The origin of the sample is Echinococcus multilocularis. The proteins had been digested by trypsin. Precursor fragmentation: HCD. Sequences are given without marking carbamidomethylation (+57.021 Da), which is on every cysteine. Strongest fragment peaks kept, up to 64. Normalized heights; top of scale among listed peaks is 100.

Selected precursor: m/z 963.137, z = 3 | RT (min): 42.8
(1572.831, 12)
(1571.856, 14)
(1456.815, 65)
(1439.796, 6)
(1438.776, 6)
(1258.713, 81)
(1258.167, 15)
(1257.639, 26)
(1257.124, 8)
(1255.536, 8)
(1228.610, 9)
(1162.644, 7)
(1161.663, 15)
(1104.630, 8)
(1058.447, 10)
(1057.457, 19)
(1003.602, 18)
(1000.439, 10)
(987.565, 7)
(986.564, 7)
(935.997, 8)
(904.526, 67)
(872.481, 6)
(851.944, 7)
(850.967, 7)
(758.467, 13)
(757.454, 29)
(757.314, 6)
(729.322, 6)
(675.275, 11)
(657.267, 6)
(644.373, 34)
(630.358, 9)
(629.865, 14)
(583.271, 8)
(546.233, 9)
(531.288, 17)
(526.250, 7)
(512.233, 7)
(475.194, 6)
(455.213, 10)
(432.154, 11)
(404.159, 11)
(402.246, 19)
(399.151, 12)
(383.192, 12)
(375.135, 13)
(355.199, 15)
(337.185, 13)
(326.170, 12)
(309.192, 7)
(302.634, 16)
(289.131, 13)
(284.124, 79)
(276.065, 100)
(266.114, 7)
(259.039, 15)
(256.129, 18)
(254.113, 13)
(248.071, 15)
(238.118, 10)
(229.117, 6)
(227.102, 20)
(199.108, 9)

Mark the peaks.
402.246 y(3) +NLR | 531.288 y(4) +E | 644.373 y(5) +L | 757.454 y(6) +L | 904.526 y(7) +F | 1003.602 y(8) +V | 1104.630 y(9) +T | 1161.663 y(10) +G | 1258.713 y(11) +P | 629.865 y(11)^2+ | 1456.815 y(13) +PT | 1571.856 y(14) +D | 1228.610 y(22)^2+ | 1257.124 y(23)^2+ +G | 276.065 b(2) +DC | 375.135 b(3) +V | 432.154 b(4) +G | 757.314 b(7) +PEV | 986.564 y(8)-17 | 1439.796 y(13)-17 | 1057.457 b(20)-17^2+ | 248.071 a(2) | 404.159 a(4) | 729.322 a(7) | 199.108 int(PT) | 227.102 int(PE) | 229.117 int(EV) | 238.118 int(TPG-18) | 256.129 int(TPG) | 266.114 int(GPE-18) | 284.124 int(GPE) | 289.131 int(CK) | 326.170 int(PEV) | 355.199 int(PGTV) | 383.192 int(VGPE) | 455.213 int(PEVE) | 475.194 int(ACKD) | 526.250 int(PEVEA) | 987.565 y(8)-17 M+1

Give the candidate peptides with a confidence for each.
DCVGPEVEAACKDPTPGTVFLLENLR - 0.99